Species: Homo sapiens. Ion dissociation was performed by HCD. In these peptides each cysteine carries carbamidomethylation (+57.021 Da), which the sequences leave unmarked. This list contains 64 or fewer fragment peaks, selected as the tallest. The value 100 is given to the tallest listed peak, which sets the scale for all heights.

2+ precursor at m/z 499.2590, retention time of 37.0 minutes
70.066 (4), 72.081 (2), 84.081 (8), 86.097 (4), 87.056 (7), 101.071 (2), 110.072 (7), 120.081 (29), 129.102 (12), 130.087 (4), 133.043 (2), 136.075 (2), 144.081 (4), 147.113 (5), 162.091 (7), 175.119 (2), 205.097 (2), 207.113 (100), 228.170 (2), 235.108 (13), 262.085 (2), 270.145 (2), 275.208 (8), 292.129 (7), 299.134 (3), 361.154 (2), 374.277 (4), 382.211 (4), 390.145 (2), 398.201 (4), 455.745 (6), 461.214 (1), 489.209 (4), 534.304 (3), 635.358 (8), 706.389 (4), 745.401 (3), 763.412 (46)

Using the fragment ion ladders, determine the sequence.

From precursor m/z 499.2590 and charge 2+, the neutral mass comes to 996.503 Da.

Reading from the C-terminal end, the y series starts at water plus a proton (19.018):
y1 147.113: +128.095 = K
y2 275.208: +128.095 = K
y3 374.277: +99.069 = V
y4 534.304: +160.027 = C(+57.02)
y5 635.358: +101.054 = T
y6 706.389: +71.031 = A
y7 763.412: +57.023 = G
Intact peptide (MH+) less the final y ion: 234.10 = a gap that could be A + Y, or F + S, or H + P

b ions: N-terminus first, starting mass one proton (1.007):
b2 235.108: +234.101 = a gap that could be A + Y, or F + S, or H + P
b3 292.129: +57.021 = G

These singly charged ions give only part of the sequence: <gap 234.101>GATCVKK.

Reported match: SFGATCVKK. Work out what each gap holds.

234.101 Da is SF, whose residues add up to 234.100.
Peptide mass: 996.506 Da (calculated).

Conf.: firm, 99%
Peaks accounted for: 72.081 is V immonium, 84.081 is K-17 immonium, 120.081 is F immonium, 129.102 is y1-18, 130.087 is y1-17, 133.043 is C(cam) immonium, 147.113 is y1, 205.097 is internal FG, 207.113 is a2, 228.170 is internal VK, 235.108 is b2, 262.085 is internal TC, 275.208 is y2, 292.129 is b3, 361.154 is internal TCV, 374.277 is y3, 382.211 is y7(2+), 390.145 is internal GATC, 455.745 is y8(2+), 534.304 is y4, 635.358 is y5, 706.389 is y6, 745.401 is y7-18, 763.412 is y7